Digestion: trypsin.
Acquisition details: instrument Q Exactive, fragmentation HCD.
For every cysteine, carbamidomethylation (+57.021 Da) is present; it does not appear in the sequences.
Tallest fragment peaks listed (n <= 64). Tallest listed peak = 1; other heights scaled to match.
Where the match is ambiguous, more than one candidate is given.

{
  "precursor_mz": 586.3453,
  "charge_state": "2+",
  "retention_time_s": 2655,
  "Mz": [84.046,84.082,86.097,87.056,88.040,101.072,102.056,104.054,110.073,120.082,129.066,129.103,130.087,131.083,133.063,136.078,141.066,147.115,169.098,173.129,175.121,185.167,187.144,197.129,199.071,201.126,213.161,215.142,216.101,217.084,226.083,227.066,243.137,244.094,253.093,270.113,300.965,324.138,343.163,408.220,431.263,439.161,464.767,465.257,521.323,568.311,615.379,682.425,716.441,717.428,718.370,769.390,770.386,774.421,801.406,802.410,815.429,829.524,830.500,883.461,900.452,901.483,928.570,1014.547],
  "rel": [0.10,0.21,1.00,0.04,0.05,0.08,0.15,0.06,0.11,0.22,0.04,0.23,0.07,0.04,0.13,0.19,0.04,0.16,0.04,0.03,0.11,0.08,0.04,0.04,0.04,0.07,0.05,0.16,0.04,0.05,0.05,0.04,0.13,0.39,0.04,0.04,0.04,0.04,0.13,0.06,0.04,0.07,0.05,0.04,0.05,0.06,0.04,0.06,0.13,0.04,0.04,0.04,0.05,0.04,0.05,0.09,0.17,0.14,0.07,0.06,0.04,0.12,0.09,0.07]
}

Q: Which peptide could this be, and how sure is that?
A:
1. DQVITAINGIK: 0.99

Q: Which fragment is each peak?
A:
* 86.097 = imm. L/I
* 244.094 = b2+
* 129.103 = y1-H2O+
* 84.082 = imm. K-NH3
* 147.115 = y1+
* 829.524 = y8+
* 716.441 = y7+
* 343.163 = b3+
* 84.046 = imm. Q-NH3
* 928.570 = y9+
* 101.072 = imm. Q
* 130.087 = y1-NH3+
* 88.040 = a1+
* 226.083 = b2-H2O+
* 227.066 = b2-NH3+
* 87.056 = imm. N
* 216.101 = a2+
* 431.263 = y4+
* 615.379 = y6+

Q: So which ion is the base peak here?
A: m/z 86.097 is due to imm. L/I, that is, the immonium ion of leucine or isoleucine.

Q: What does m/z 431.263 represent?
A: The identity of the m/z 431.263 peak is y4+: the last 4 residues (NGIK), charge 1+.

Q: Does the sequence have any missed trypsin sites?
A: None were missed.

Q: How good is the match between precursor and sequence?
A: A theoretical m/z of 586.3377 puts the error at +13.0 ppm.